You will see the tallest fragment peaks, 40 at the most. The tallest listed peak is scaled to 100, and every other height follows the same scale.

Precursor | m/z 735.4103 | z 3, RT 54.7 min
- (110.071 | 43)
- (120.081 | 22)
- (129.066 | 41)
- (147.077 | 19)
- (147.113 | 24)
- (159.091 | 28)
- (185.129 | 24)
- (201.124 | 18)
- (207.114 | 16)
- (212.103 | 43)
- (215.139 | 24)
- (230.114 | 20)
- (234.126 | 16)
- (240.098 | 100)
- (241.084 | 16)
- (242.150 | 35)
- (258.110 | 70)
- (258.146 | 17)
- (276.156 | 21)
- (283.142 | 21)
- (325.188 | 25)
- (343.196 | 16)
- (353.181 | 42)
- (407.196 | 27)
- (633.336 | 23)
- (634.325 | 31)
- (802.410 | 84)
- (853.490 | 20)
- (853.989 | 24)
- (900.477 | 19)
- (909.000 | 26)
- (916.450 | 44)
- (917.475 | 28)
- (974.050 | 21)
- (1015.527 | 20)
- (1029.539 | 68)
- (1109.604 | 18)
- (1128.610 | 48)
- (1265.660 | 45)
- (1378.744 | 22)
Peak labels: 147.113: y1, 276.156: y2, 407.196: y3, 634.325: y5, 353.181: y6 2+, 802.410: y7, 916.450: y8, 1029.539: y9, 1128.610: y10, 1265.660: y11, 633.336: y11 2+, 1378.744: y12, 853.490: y15 2+, 974.050: y17 2+, 258.110: b2, 258.146: y2-H2O, 909.000: y16-NH3 2+, 240.098: b2-H2O, 241.084: b2-NH3, 230.114: a2, 343.196: a3, 212.103: int NP, 215.139: int TL, 242.150: int QL, 283.142: int NPA, 325.188: int LNP, 110.071: immonium H, 853.989: y15 2+ isotope
Proposed peptide: EQLQTLILHVLNPANLMEK
Match confidence: 0.99
Chemical formula: C98H166N26O29S
Calculated mass: 2203.2035 Da
Bond coverage: 13 of 18
Taxon: Bos taurus
Observed mass: 2203.209 Da
Order not shown by the fragments: E1-Q2, L3-Q4, T5-I7, N15-L16

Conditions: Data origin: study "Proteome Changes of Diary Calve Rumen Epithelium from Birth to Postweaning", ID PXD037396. Material from Bos taurus was analysed. The sample: strain: Holstein; material: rumen epithelium. The proteins had been digested by trypsin. Instrument = Q Exactive HF; fragmentation = HCD.